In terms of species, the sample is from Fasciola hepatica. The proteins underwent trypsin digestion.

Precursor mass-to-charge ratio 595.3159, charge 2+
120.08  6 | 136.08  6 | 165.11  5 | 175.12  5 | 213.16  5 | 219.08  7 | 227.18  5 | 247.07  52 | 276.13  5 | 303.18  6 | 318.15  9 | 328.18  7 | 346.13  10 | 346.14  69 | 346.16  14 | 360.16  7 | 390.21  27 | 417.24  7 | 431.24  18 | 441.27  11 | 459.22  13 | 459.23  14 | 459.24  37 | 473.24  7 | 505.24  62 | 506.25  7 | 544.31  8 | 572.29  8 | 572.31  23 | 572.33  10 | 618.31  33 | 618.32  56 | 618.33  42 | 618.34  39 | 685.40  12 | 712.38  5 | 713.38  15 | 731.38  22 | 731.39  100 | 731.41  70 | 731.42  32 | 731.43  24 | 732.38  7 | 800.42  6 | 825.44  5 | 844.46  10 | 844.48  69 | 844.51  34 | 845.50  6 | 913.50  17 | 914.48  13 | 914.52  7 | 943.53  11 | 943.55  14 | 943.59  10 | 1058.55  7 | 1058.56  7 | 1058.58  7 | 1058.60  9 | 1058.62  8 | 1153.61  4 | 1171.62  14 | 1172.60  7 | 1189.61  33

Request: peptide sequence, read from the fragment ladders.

Charge 2+ and m/z 595.3159 put the neutral mass of the precursor at 1188.617 Da.

We read the y series from the C-terminus, starting from water plus a proton (19.018):
y1 175.12: +156.10 = R
y ion 303.18: +128.06 = a mass that would fit Q, or A + G
y ion 390.21: +87.03 = S
y ion 505.24: +115.03 = D
y ion 618.32: +113.08 = L/I
y ion 731.41: +113.09 = L/I
y ion 844.48: +113.07 = L/I
y ion 943.55: +99.07 = V
y ion 1058.58: +115.03 = D
Step from the last y ion to MH+: 131.04 = M

b ladder from the N-terminus, baseline proton = 1.007:
b2 247.07: +246.06 = a mass that would fit D + M
b3 346.14: +99.07 = V
b4 459.23: +113.09 = L/I
b5 572.31: +113.08 = L/I
b6 685.40: +113.09 = L/I
b7 800.42: +115.02 = D

What the steps support is MDVLLLDS{128.06}R; they leave the rest open. L = Leu or Ile.

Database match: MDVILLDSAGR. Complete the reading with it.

128.06: AG, 128.059 by calculation
Whole peptide: calculated 1188.617 Da, measured 1188.617.

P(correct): 0.99
Annotation: 175.12 = y1, 219.08 = a2, 247.07 = b2, 303.18 = y3, 318.15 = a3, 346.14 = b3, 390.21 = y4, 431.24 = a4, 441.27 = int. DVIL, 459.23 = b4, 505.24 = y5, 572.31 = b5, 618.32 = y6, 685.40 = b6, 731.41 = y7, 800.42 = b7, 844.48 = y8, 943.55 = y9, 1058.58 = y10